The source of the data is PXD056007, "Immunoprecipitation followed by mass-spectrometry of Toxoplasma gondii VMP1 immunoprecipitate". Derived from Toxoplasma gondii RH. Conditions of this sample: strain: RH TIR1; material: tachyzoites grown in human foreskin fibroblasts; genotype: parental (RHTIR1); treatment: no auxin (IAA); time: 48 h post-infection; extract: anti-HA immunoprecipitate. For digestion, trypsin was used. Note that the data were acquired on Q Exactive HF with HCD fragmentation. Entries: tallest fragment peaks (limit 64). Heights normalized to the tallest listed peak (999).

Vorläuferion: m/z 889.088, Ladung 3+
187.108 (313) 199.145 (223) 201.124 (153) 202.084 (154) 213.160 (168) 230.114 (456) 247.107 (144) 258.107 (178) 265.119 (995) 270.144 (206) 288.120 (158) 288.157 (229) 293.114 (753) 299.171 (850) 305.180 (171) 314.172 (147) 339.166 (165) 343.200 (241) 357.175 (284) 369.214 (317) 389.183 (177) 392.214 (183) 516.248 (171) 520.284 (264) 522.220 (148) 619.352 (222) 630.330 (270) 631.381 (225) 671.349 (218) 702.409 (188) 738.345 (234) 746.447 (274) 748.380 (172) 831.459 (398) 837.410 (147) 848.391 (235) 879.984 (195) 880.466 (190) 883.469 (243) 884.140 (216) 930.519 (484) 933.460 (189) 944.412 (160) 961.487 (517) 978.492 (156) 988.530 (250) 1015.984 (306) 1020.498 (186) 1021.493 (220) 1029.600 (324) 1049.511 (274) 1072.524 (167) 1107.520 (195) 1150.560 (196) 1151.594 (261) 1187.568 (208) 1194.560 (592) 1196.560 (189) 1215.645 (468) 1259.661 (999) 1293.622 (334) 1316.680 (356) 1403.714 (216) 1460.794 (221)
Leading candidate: YETQITQIEHEVSSSGQEVQSSAK, 99%
PTMs: none
Molecular formula: C111H177N31O45
Share of listed intensity explained: 33%
Cleavages seen: 12 of 23
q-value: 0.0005
From protein: Keratin, type I cytoskeletal 9 (KRT9, P35527)
Position in protein: 345-368
Species: Homo sapiens
Termini: one end was not made by the enzyme
Explained peaks: 265.119 is a(2), 293.114 is b(2), 1194.560 is y(12), 1293.622 is y(13), 1015.984 is y(19)++, 357.175 is int QEV, 343.200 is int TQI, 288.157 is y(3)-NH3, 619.352 is y(6), 1021.493 is y(10) iso1, 1107.520 is y(11), 933.460 is y(9), 1020.498 is y(10), 392.214 is y(4), 748.380 is y(7), 305.180 is y(3), 1072.524 is y(20)++, 339.166 is int QEV-H2O, 201.124 is y(2)-NH3, 522.220 is b(4)